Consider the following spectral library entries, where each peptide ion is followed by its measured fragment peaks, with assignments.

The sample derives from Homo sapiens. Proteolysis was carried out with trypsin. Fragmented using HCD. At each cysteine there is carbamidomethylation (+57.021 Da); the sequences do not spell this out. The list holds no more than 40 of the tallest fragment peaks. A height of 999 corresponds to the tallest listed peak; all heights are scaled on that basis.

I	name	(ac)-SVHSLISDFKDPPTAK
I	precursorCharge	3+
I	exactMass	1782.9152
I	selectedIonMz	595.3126
| MZ | int | ion |
| --- | --- | --- |
| 104.053 | 94 |  |
| 110.071 | 660 | immonium H |
| 120.081 | 469 | immonium F |
| 129.102 | 900 | y1-H2O |
| 130.086 | 190 | y1-NH3 |
| 136.075 | 90 |  |
| 139.086 | 60 |  |
| 147.112 | 279 | y1 |
| 160.042 | 68 |  |
| 173.128 | 124 |  |
| 176.019 | 104 |  |
| 178.053 | 95 |  |
| 201.123 | 110 | a2 |
| 210.025 | 93 |  |
| 218.150 | 90 | y2 |
| 225.098 | 113 | HS internal |
| 240.097 | 77 |  |
| 276.170 | 69 | FK internal |
| 285.008 | 61 |  |
| 338.179 | 76 | a3 |
| 348.129 | 85 |  |
| 355.068 | 71 |  |
| 356.068 | 82 |  |
| 357.065 | 87 |  |
| 366.175 | 176 | b3 |
| 371.138 | 119 |  |
| 385.208 | 118 |  |
| 391.196 | 65 | DFK internal |
| 416.248 | 118 | y4 |
| 435.188 | 82 |  |
| 452.249 | 70 | y8^2 |
| 453.208 | 183 | b4 |
| 495.290 | 112 | y5-H2O |
| 513.303 | 999 | y5 |
| 548.281 | 169 | b5-H2O |
| 566.292 | 152 | b5 |
| 628.326 | 83 | y6 |
| 636.343 | 143 |  |
| 679.374 | 87 | b6 |
| 881.429 | 104 | b8 |
How sure: 99%

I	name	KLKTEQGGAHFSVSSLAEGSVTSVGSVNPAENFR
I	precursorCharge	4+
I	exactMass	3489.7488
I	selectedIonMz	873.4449
| MZ | int | ion |
| --- | --- | --- |
| 102.055 | 132 | immonium E |
| 110.071 | 128 | immonium H |
| 120.081 | 174 | immonium F |
| 129.102 | 364 |  |
| 136.075 | 163 |  |
| 159.112 | 173 |  |
| 175.119 | 227 | y1 |
| 201.087 | 154 | AE internal |
| 226.118 | 134 |  |
| 270.144 | 134 |  |
| 367.185 | 132 | y6^2 |
| 375.235 | 149 |  |
| 436.230 | 194 | y3 |
| 565.271 | 109 | y4 |
| 618.356 | 156 |  |
| 636.310 | 120 | y5 |
| 733.364 | 970 | y6 |
| 770.401 | 171 | b15-H2O^2 |
| 779.403 | 209 | b15^2 |
| 821.438 | 184 |  |
| 826.944 | 172 | b16-H2O^2 |
| 830.377 | 118 | y7-NH3 |
| 832.451 | 198 |  |
| 835.947 | 375 | b16^2 |
| 847.404 | 915 | y7 |
| 871.466 | 465 | b17^2 |
| 927.478 | 279 | b18-NH3^2 |
| 931.518 | 148 |  |
| 935.987 | 221 | b18^2 |
| 946.472 | 228 | y8 |
| 964.500 | 129 | b19^2 |
| 964.999 | 178 | b19^2+i |
| 999.007 | 366 | b20-H2O^2 |
| 1008.014 | 218 | b20^2 |
| 1033.506 | 284 | y9 |
| 1060.560 | 120 |  |
| 1090.526 | 999 | y10 |
| 1189.595 | 161 | y11 |
| 1276.624 | 119 | y12 |
| 1377.662 | 129 |  |
How sure: 99%

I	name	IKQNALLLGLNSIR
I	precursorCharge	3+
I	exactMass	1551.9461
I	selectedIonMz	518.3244
| MZ | int | ion |
| --- | --- | --- |
| 110.072 | 186 |  |
| 120.081 | 265 |  |
| 129.102 | 139 |  |
| 131.118 | 87 |  |
| 133.043 | 63 |  |
| 143.118 | 109 | LG-CO internal |
| 166.061 | 53 |  |
| 171.113 | 71 | LG internal |
| 175.119 | 96 | y1 |
| 185.128 | 57 | AL internal |
| 199.181 | 138 | LL-CO internal |
| 201.123 | 216 | SI internal |
| 227.176 | 63 | LL internal |
| 237.135 | 159 |  |
| 299.062 | 186 |  |
| 312.197 | 68 |  |
| 323.212 | 56 |  |
| 350.219 | 108 |  |
| 375.235 | 65 | y3 |
| 489.278 | 334 | y4 |
| 506.312 | 83 |  |
| 555.325 | 111 | b5 |
| 588.388 | 76 |  |
| 602.363 | 162 | y5 |
| 616.991 | 63 |  |
| 619.319 | 81 |  |
| 642.361 | 52 | y6-NH3 |
| 645.421 | 113 |  |
| 651.385 | 95 | b6-NH3 |
| 654.687 | 53 |  |
| 659.382 | 999 | y6 |
| 667.402 | 75 |  |
| 668.409 | 251 | b6 |
| 694.370 | 55 |  |
| 764.459 | 50 | b7-NH3 |
| 772.467 | 440 | y7 |
| 781.493 | 227 | b7 |
| 792.497 | 57 |  |
| 798.393 | 51 |  |
| 885.554 | 105 | y8 |
How sure: 99%

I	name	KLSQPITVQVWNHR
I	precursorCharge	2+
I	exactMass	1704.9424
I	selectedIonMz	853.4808
| MZ | int | ion |
| --- | --- | --- |
| 129.103 | 162 |  |
| 175.120 | 120 | y1 |
| 195.113 | 41 |  |
| 216.099 | 97 | SQ internal |
| 224.176 | 43 | b2-H2O |
| 242.187 | 57 | b2 |
| 282.146 | 72 |  |
| 299.172 | 45 |  |
| 312.178 | 65 | y2 |
| 329.221 | 43 | b3 |
| 346.246 | 41 |  |
| 353.220 | 36 |  |
| 395.229 | 59 |  |
| 412.255 | 41 |  |
| 422.240 | 70 |  |
| 426.224 | 80 | y3 |
| 429.282 | 37 | a4 |
| 440.251 | 143 | b4-NH3 |
| 457.278 | 97 | b4 |
| 612.302 | 125 | y4 |
| 625.346 | 169 | y10^2 |
| 667.417 | 51 | b6 |
| 680.370 | 53 | y11-H2O^2 |
| 680.865 | 68 | y11-NH3^2 |
| 711.369 | 75 | y5 |
| 732.891 | 108 | y12^2 |
| 789.930 | 36 |  |
| 839.426 | 204 | y6 |
| 844.478 | 69 | parent-H2O^2 |
| 844.970 | 222 | parent-NH3^2 |
| 867.528 | 35 | b8 |
| 938.497 | 127 | y7 |
| 1039.548 | 250 | y8 |
| 1041.562 | 38 |  |
| 1152.633 | 84 | y9 |
| 1232.660 | 59 | y10-NH3 |
| 1249.684 | 999 | y10 |
| 1377.745 | 73 | y11 |
| 1464.769 | 124 | y12 |
| 1577.837 | 35 |  |
How sure: 99%

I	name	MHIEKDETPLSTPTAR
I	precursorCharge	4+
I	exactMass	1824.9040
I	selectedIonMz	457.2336
| MZ | int | ion |
| --- | --- | --- |
| 110.072 | 120 | immonium H |
| 115.087 | 56 |  |
| 116.071 | 27 |  |
| 125.071 | 75 |  |
| 129.103 | 89 |  |
| 143.118 | 23 |  |
| 171.113 | 58 |  |
| 175.119 | 197 | y1 |
| 183.149 | 139 | PL-CO internal |
| 211.145 | 45 | PL internal |
| 221.103 | 24 |  |
| 222.632 | 76 | y4^2 |
| 226.119 | 56 |  |
| 239.089 | 38 |  |
| 239.161 | 123 |  |
| 240.093 | 61 |  |
| 246.156 | 80 | y2 |
| 249.098 | 24 |  |
| 252.080 | 85 |  |
| 267.109 | 99 |  |
| 269.106 | 404 | b2 |
| 280.167 | 77 | PLS-H2O internal |
| 298.177 | 23 | PLS internal |
| 298.661 | 23 |  |
| 347.204 | 266 | y3 |
| 357.187 | 52 |  |
| 382.187 | 118 | b3 |
| 426.245 | 141 | y4-H2O |
| 427.238 | 47 |  |
| 444.257 | 999 | y4 |
| 446.257 | 44 |  |
| 508.252 | 72 |  |
| 511.232 | 49 | b4 |
| 545.302 | 54 | y5 |
| 578.308 | 46 |  |
| 579.294 | 59 |  |
| 596.316 | 279 |  |
| 617.306 | 45 |  |
| 632.330 | 58 | y6 |
| 806.452 | 51 |  |
How sure: 99%